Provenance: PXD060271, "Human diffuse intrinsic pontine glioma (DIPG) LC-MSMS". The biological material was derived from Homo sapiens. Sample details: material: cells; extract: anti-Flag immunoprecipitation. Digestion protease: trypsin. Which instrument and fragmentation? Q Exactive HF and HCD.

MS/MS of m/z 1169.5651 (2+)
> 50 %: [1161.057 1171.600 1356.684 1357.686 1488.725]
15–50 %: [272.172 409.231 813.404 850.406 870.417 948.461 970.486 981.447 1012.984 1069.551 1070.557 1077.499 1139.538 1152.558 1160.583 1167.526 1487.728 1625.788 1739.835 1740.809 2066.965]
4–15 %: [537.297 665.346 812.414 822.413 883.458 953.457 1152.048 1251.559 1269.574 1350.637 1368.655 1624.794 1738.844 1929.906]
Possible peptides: none found